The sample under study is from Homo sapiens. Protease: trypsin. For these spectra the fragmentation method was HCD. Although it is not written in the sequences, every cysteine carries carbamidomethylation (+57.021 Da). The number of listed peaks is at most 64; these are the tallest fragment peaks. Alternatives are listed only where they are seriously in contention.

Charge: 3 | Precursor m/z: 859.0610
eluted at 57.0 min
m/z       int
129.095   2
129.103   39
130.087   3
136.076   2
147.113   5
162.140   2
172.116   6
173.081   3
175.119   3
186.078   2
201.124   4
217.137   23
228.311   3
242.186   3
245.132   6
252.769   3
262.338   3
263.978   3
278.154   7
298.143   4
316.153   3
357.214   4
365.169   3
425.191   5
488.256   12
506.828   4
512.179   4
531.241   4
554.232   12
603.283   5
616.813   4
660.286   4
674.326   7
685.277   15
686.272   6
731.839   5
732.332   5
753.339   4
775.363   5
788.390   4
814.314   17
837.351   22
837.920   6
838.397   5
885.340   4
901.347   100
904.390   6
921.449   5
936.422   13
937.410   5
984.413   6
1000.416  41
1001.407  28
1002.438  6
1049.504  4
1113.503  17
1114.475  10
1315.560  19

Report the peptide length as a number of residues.
Number of residues: 22.

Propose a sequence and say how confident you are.
MLKDDATEKDLSDLVSEMEM(ox)MK (fairly confident); or MLKDDATEKDLSDLVSEMEMM(ox)K (doubtful)
These differ only in where the modification sits.

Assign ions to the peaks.
- y7+, 901.347
- y8+, 1000.416
- y1-H2O+, 129.103
- a2+, 217.137
- y7-CH4SO+, 837.351
- y11+, 1315.560
- y9+, 1113.503
- y6+, 814.314
- y5+, 685.277
- y8-CH4SO+, 936.422
- y4+, 554.232
- b4+, 488.256
- y2+, 278.154
- b6+, 674.326
- b15++, 837.920
- b2+, 245.132
- y1+, 147.113
- b5+, 603.283
- b7+, 775.363
- y3+, 425.191
- b13++, 731.839
- y9-CH4SO+, 1049.504
- b14++, 788.390
- int(LKD), 357.214
- int(DLS-H2O), 298.143
- int(LS), 201.124
- int(DLS), 316.153
- y1-NH3+, 130.087
- int(LK), 242.186

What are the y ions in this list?
y1, y2, y3, y4, y5, y6, y7, y8, y9 and y11.

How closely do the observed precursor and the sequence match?
A theoretical m/z of 859.0597 puts the error at +1.5 ppm.